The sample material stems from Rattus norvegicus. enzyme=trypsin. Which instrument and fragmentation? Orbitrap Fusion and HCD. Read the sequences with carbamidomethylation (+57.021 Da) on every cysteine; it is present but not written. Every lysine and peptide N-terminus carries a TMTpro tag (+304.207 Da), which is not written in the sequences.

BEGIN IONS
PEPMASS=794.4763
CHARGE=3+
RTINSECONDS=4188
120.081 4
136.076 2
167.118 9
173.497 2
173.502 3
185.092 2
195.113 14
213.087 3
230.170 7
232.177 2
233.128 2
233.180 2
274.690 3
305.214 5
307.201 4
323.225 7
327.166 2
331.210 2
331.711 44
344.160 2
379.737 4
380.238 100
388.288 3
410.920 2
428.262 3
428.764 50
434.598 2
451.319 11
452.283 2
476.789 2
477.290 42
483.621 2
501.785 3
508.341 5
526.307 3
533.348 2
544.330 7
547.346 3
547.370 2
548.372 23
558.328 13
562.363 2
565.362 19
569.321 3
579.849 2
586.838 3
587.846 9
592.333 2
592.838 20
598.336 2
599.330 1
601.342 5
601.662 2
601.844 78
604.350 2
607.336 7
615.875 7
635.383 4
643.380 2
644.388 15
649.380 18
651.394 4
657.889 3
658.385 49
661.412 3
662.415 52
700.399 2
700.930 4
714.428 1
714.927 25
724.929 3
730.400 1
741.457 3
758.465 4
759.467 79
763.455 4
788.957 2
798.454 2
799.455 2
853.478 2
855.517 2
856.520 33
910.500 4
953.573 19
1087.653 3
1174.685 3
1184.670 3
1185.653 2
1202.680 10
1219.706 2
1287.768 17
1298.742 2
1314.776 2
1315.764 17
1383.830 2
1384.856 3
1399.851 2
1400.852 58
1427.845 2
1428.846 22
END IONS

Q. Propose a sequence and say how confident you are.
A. TRPASAGGLSLLPPPPGGK (confidence 99%)

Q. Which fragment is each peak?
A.
- 167.118: int. PP-CO
- 195.113: int. PP
- 305.214: tag ion
- 327.166: int. PASA
- 331.711: y4++
- 380.238: y5++
- 428.764: y6++
- 451.319: y1
- 477.290: y7++
- 501.785: b8++
- 508.341: y2
- 558.328: b9++
- 562.363: b2
- 565.362: y3
- 592.838: b10-H2O++
- 601.844: b10++
- 649.380: b11-H2O++
- 658.385: b11++
- 662.415: y4
- 714.927: b12++
- 759.467: y5
- 763.455: b13++
- 856.520: y6
- 953.573: y7
- 1174.685: a10
- 1184.670: b10-H2O
- 1185.653: b10-NH3
- 1202.680: b10
- 1287.768: a11
- 1298.742: b11-NH3
- 1315.764: b11
- 1400.852: a12
- 1428.846: b12

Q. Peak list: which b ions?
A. b2, b8, b9, b10, b11, b12 and b13.

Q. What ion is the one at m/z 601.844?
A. The ion b10++ accounts for m/z 601.844: the first 10 residues (TRPASAGGLS), charge 2+.

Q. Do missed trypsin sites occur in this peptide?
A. No missed sites.